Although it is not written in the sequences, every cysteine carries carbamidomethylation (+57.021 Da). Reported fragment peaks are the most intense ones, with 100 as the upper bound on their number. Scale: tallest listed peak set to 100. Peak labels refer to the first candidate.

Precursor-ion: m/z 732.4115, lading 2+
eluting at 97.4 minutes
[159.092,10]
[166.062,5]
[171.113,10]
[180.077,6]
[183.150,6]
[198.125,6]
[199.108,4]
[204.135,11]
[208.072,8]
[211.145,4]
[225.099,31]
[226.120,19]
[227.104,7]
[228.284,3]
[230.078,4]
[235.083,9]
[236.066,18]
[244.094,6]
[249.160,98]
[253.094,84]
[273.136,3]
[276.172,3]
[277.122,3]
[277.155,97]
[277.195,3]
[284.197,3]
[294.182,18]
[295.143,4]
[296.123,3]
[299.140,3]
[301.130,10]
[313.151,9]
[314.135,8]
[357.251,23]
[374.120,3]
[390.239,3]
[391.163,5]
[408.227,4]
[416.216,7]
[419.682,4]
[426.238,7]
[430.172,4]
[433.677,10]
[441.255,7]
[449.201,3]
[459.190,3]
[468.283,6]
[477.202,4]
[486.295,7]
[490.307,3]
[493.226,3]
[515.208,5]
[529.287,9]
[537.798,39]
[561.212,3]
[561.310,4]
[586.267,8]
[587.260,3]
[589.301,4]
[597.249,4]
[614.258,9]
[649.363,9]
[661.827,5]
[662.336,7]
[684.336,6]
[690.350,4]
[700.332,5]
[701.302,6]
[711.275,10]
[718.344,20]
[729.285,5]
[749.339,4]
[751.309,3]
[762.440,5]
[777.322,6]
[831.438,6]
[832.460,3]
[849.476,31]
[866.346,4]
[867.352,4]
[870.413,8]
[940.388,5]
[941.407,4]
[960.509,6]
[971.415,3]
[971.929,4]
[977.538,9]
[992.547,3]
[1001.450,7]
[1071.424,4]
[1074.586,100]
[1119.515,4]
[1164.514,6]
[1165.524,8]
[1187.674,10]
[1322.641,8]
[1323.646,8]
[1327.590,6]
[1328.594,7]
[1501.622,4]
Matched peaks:
y(3): 357.251
y(4): 486.295
y(5): 649.363
y(6): 762.440
y(7): 849.476
y(8): 977.538
y(9): 1074.586
y(9)^2: 537.798
y(10): 1187.674
b(2): 277.155
b(3): 390.239
y(4)-H2O: 468.283
y(9)-NH3^2: 529.287
a(2): 249.160
IP-CO internal: 183.150
PQ-CO internal: 198.125
EP-CO internal: 199.108
IP internal: 211.145
PQ internal: 226.120
EP internal: 227.104
PQS-H2O internal: 295.143
PQS internal: 313.151
IPQS internal: 426.238
PQSLY internal: 589.301
PQSLYE internal: 718.344
Match: IYIPQSLYEPIK
Conf.: very high, 99%
Modifications: none; Elemental formula: C71H110N14O19; Calculated mass: 1462.8072 Da; Backbone bonds with an ion: 8 of 11; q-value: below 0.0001; Organism: Bombyx mori

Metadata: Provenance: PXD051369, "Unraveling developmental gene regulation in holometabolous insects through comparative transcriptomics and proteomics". The specimen is from Bombyx mori. Recorded for this sample: material: whole animal; time: pupa, day 3 post-pupation; stage: pupa. Peptides were generated by digestion with trypsin. Instrument: Orbitrap Exploris 480; fragmentation: HCD.